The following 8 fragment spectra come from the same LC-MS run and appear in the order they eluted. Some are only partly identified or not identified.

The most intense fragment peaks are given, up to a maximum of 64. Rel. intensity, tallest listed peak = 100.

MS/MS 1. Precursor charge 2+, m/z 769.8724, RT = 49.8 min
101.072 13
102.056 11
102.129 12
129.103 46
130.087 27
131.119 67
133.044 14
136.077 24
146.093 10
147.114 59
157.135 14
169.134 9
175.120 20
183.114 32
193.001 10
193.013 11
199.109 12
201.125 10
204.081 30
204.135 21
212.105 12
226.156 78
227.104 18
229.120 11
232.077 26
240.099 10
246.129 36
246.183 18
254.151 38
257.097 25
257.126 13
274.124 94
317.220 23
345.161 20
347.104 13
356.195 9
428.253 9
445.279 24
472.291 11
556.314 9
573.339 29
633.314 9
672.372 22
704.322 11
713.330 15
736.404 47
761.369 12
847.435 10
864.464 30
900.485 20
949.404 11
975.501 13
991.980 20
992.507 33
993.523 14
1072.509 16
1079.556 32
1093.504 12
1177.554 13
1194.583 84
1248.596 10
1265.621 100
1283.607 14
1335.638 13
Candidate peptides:
#1 IC[Carbamidomethyl]AN[Deamidated]SQQYQQAVK - strong, 95%
Ion assignments:
  101.07 imm(Q)
  129.10 y1-H2O
  130.09 y1-NH3
  133.04 imm(C(cam))
  136.08 imm(Y)
  147.11 y1
  204.08 C[Carbamidomethyl]A-CO internal
  232.08 C[Carbamidomethyl]A internal
  246.13 a2
  246.18 y2
  257.13 QQ internal
  274.12 b2
  317.22 y3
  345.16 b3
  347.10 C[Carbamidomethyl]AN[Deamidated] internal
  428.25 y4-NH3
  445.28 y4
  556.31 y5-NH3
  573.34 y5
  633.31 y11++
  704.32 y12-H2O++
  713.33 y12++
  736.40 y6
  847.44 y7-NH3
  864.46 y7
  975.50 y8-NH3
  1079.56 y9
  1177.55 y10-NH3
  1194.58 y10
  1248.60 y11-NH3
  1265.62 y11

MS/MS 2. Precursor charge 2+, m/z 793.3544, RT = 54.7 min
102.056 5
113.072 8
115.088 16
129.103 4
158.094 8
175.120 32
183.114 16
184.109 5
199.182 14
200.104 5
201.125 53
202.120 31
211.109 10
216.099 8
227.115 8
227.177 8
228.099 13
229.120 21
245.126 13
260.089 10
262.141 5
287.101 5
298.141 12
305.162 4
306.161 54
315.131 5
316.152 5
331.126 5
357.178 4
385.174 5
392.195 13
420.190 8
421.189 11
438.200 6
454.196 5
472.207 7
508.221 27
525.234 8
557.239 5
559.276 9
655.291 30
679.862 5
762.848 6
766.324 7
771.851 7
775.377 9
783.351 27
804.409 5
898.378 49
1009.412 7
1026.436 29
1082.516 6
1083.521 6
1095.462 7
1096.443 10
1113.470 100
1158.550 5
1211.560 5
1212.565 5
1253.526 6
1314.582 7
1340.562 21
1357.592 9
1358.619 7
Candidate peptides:
#1 EVSR[Deamidated]SQDQFSDMR - very strong, 99%
Ion assignments:
  102.06 a1
  158.09 y1-NH3
  175.12 y1
  201.13 a2
  211.11 b2-H2O
  216.10 SQ internal
  227.12 SR[Deamidated]-H2O internal
  229.12 b2
  245.13 SR[Deamidated] internal
  298.14 b3-H2O
  306.16 y2
  316.15 b3
  331.13 SQD internal
  421.19 y3
  508.22 y4
  557.24 y9++
  655.29 y5
  766.32 y6-NH3
  783.35 y6
  898.38 y7
  1009.41 y8-NH3
  1026.44 y8
  1095.46 y9-H2O
  1096.44 y9-NH3
  1113.47 y9
  1253.53 y10-NH3
  1340.56 y11-NH3
  1357.59 y11

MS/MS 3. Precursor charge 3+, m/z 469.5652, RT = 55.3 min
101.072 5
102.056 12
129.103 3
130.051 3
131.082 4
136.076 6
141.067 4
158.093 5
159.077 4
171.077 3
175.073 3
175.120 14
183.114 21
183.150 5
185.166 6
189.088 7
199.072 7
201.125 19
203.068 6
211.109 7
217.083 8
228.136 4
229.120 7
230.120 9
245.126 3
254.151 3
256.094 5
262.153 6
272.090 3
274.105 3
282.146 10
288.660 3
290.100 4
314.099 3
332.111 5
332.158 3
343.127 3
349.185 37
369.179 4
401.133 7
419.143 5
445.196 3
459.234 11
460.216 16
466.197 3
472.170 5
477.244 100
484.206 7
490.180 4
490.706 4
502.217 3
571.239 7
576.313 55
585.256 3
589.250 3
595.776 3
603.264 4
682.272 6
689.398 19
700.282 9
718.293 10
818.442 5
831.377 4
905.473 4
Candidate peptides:
#1 EVASN[Deamidated]SELVQSSR - very strong, 99%
Ion assignments:
  101.07 imm(Q)
  102.06 a1
  131.08 AS-CO internal
  141.07 AS-H2O internal
  158.09 y1-NH3
  159.08 AS internal
  175.07 SS internal
  175.12 y1
  189.09 SE-CO internal
  199.07 SE-H2O internal
  201.13 a2
  203.07 SN[Deamidated] internal
  211.11 b2-H2O
  217.08 SE internal
  228.14 VQ internal
  229.12 b2
  230.12 y4-H2O++
  245.13 y2-NH3
  256.09 ASN[Deamidated]-H2O internal
  262.15 y2
  272.09 SN[Deamidated]S-H2O internal
  274.11 ASN[Deamidated] internal
  282.15 b3-H2O
  288.66 y5++
  290.10 SN[Deamidated]S internal
  314.10 N[Deamidated]SE-H2O internal
  332.11 N[Deamidated]SE internal
  332.16 y3-NH3
  349.19 y3
  369.18 b4-H2O
  419.14 SN[Deamidated]SE internal
  445.20 N[Deamidated]SEL internal
  459.23 y4-H2O
  460.22 y4-NH3
  477.24 y4
  484.21 b5-H2O
  502.22 b5
  571.24 b6-H2O
  576.31 y5
  589.25 b6
  689.40 y6
  700.28 b7-H2O
  718.29 b7
  818.44 y7
  831.38 b8
  905.47 y8

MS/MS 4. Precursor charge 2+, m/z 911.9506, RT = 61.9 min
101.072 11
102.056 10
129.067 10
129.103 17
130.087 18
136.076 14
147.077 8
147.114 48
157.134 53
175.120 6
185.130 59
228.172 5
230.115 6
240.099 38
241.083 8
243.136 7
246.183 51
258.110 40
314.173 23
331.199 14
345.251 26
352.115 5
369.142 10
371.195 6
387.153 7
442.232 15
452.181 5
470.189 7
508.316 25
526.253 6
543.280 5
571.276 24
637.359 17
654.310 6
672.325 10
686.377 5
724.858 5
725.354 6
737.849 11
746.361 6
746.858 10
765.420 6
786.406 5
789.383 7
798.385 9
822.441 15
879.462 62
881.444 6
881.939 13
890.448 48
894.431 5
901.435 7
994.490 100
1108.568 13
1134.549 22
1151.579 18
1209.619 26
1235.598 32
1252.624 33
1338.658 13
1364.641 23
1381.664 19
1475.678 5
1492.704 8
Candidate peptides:
#1 ALEQETR[Deamidated]DGGQEYVVK - very strong, 99%
Ion assignments:
  101.07 imm(Q)
  102.06 imm(E)
  129.10 y1-H2O
  130.09 y1-NH3
  136.08 imm(Y)
  147.11 y1
  157.13 a2
  185.13 b2
  228.17 y2-H2O
  230.12 EQ-CO internal
  240.10 EQ-H2O internal
  243.14 LE internal
  246.18 y2
  258.11 EQ internal
  314.17 b3
  345.25 y3
  369.14 EQE-H2O internal
  371.20 LEQ internal
  387.15 EQE internal
  442.23 b4
  508.32 y4
  543.28 a5
  571.28 b5
  637.36 y5
  654.31 b6-H2O
  672.33 b6
  746.36 y13-H2O++
  746.86 y13-NH3++
  765.42 y6
  822.44 y7
  879.46 y8
  994.49 y9
  1134.55 y10-NH3
  1151.58 y10
  1235.60 y11-NH3
  1252.62 y11
  1364.64 y12-NH3
  1381.66 y12
  1492.70 y13-NH3

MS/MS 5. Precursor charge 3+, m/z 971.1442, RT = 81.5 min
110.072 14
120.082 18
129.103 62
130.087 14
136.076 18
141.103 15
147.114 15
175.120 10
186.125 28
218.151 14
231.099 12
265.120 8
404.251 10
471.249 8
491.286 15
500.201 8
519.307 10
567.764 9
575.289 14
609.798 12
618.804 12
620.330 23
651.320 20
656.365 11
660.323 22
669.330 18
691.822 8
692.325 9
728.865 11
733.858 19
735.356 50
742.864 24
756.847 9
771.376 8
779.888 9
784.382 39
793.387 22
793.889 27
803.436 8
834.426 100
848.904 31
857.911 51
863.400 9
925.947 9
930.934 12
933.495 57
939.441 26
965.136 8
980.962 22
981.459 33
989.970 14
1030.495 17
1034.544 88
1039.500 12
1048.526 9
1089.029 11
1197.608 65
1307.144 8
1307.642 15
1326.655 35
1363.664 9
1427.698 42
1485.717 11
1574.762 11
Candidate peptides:
#1 GKPVHHFMNTSTFTEYTVVDESSVAK - very strong, 99%
Ion assignments:
  110.07 imm(H)
  120.08 imm(F)
  129.10 y1-H2O
  130.09 y1-NH3
  136.08 imm(Y)
  147.11 y1
  186.13 b2
  218.15 y2
  231.10 TE internal
  265.12 YT internal
  404.25 y4
  471.25 PVHH internal
  491.29 y5
  519.31 b5
  575.29 b10++
  609.80 b11-H2O++
  618.80 b11++
  620.33 y6
  656.37 b6
  660.32 b12-H2O++
  669.33 b12++
  733.86 b13-H2O++
  735.36 y7
  742.86 b13++
  784.38 b14-H2O++
  793.39 b14++
  793.89 b14++ M+1
  803.44 b7
  834.43 y8
  848.90 b15-H2O++
  857.91 b15++
  930.93 b16-NH3++
  933.50 y9
  939.44 b16++
  965.14 precursor-H2O+++
  980.96 b17-H2O++
  981.46 b17-NH3++
  989.97 b17++
  1034.54 y10
  1039.50 b18++
  1048.53 b9
  1089.03 b19++
  1197.61 y11
  1326.66 y12
  1427.70 y13
  1574.76 y14

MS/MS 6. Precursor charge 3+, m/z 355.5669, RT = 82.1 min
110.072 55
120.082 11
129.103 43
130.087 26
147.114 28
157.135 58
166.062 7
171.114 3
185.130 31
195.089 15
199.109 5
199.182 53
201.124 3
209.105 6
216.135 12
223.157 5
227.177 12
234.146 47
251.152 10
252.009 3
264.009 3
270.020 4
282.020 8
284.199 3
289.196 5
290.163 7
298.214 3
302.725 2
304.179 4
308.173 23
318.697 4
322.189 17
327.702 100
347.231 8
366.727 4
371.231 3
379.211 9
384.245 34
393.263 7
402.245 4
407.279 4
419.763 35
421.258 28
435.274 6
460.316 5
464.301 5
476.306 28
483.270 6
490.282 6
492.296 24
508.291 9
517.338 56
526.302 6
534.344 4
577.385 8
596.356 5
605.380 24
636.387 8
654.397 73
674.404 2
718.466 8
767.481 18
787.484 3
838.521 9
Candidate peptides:
#1 ILAIHGLISK - very strong, 99%
Ion assignments:
  110.07 imm(H)
  129.10 y1-H2O
  130.09 y1-NH3
  147.11 y1
  157.14 LA-CO internal
  171.11 GL internal
  185.13 LA internal
  195.09 HG internal
  199.18 a2
  201.12 IS internal
  216.14 y2-H2O
  223.16 IH-CO internal
  227.18 b2
  234.15 y2
  251.15 IH internal
  284.20 GLI internal
  298.21 b3
  308.17 IHG internal
  318.70 y6-H2O++
  322.19 AIH internal
  327.70 y6++
  347.23 y3
  371.23 GLIS internal
  379.21 AIHG internal
  384.25 y7++
  419.76 y8++
  421.26 IHGL internal
  435.27 LAIH internal
  460.32 y4
  476.31 y9++
  517.34 y5
  577.39 a6
  605.38 b6
  636.39 y6-H2O
  654.40 y6
  718.47 b7
  767.48 y7
  838.52 y8

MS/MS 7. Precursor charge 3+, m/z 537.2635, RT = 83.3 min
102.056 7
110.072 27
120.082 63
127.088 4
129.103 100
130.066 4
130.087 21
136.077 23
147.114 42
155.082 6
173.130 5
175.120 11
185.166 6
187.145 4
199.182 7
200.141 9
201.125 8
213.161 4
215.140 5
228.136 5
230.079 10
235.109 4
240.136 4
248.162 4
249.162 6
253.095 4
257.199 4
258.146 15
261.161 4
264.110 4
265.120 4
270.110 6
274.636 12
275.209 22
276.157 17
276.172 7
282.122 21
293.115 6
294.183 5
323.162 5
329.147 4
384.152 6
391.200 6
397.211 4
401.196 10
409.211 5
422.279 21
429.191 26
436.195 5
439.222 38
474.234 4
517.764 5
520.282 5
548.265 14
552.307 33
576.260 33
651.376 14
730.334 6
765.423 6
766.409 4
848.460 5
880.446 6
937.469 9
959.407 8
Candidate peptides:
#1 GSHFFPGNN[Deamidated]VIYEK - weak, 50%
#2 GSHFFPGN[Deamidated]NVIYEK - weak, 50%
These differ only in where the modification sits.
Ion assignments for the leading candidate:
  102.06 imm(E)
  110.07 imm(H)
  120.08 imm(F)
  127.09 PG-CO internal
  129.10 y1-H2O
  130.09 y1-NH3
  136.08 imm(Y)
  147.11 y1
  155.08 PG internal
  185.17 VI-CO internal
  213.16 VI internal
  230.08 NN[Deamidated] internal
  258.15 y2-H2O
  264.11 b3-H2O
  265.12 YE-CO internal
  276.16 y2
  282.12 b3
  293.12 YE internal
  329.15 NN[Deamidated]V internal
  384.15 PGNN[Deamidated] internal
  401.20 a4
  429.19 b4
  439.22 y3
  517.76 y9++
  548.27 a5
  552.31 y4
  576.26 b5
  651.38 y5
  730.33 b7
  766.41 y6
  880.45 y7
  937.47 y8
  959.41 b9

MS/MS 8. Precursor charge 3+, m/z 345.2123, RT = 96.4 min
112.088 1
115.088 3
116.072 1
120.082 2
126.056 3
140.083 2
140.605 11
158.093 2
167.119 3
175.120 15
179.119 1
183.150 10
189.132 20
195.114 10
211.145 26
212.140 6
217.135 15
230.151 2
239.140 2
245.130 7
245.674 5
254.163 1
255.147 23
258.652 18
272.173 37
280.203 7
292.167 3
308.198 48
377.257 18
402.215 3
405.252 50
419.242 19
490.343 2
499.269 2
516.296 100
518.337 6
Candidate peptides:
#1 PLPPIPFPR - very strong, 99%
Ion assignments:
  112.09 imm(R-NH3)
  120.08 imm(F)
  158.09 y1-NH3
  167.12 PP-CO internal
  175.12 y1
  183.15 a2
  195.11 PP internal
  211.15 b2
  217.14 PF-CO internal
  245.13 PF internal
  254.16 y2-H2O
  255.15 y2-NH3
  258.65 y4++
  272.17 y2
  280.20 a3
  308.20 b3
  377.26 a4
  402.22 y3-NH3
  405.25 b4
  419.24 y3
  490.34 a5
  499.27 y4-NH3
  516.30 y4
  518.34 b5

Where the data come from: Species sampled: Homo sapiens. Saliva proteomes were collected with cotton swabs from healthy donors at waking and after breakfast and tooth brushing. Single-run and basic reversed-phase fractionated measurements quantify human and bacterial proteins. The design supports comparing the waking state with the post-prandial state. The proteins were cleaved with trypsin. Frag. method: HCD.